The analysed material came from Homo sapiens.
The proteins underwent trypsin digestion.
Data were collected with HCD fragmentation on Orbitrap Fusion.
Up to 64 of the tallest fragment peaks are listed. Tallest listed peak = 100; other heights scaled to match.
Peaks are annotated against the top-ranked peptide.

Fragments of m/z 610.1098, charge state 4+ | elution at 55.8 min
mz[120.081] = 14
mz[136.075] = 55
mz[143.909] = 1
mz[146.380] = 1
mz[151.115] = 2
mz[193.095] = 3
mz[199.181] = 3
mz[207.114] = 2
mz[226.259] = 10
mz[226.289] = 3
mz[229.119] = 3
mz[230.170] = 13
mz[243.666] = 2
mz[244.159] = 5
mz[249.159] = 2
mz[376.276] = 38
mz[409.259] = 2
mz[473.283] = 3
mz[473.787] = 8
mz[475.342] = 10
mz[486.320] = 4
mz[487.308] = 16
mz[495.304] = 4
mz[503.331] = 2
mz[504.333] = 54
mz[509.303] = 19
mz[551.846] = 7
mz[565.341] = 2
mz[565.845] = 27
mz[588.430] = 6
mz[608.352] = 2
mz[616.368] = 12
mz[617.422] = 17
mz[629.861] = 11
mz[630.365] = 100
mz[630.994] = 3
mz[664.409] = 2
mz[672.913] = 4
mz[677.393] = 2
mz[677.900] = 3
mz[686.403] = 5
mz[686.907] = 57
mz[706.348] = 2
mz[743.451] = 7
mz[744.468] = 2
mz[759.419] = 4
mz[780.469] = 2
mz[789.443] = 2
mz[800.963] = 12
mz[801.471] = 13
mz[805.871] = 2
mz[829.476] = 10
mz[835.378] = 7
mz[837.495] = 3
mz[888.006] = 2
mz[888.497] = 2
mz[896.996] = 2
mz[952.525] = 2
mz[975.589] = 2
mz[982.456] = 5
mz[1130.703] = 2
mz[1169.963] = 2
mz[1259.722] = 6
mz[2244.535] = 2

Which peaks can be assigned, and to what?
376.28: y(1)+; 504.33: y(2)+; 617.42: y(3)+; 837.50: y(5)+; 952.53: y(6)+; 409.26: b(3)++; 473.79: b(4)++; 509.30: b(5)++; 565.85: b(6)++; 1259.72: b(7)+; 630.37: b(7)++; 686.91: b(8)++; 743.45: b(9)++; 800.96: b(10)++; 829.48: b(11)++; 486.32: y(2)-H2O+; 487.31: y(2)-NH3+; 244.16: y(2)-NH3++; 677.90: b(8)-H2O++; 229.12: int. IN[Deamidated]; 136.08: imm(Y); 230.17: intact tag; 801.47: b(10)++ isotope

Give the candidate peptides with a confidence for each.
[TMT6plex]-TK[TMT6plex]EEALELIN[Deamidated]GYIQK[TMT6plex] - 0.99

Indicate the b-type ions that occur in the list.
b3, b4, b5, b6, b7, b8, b9, b10 and b11.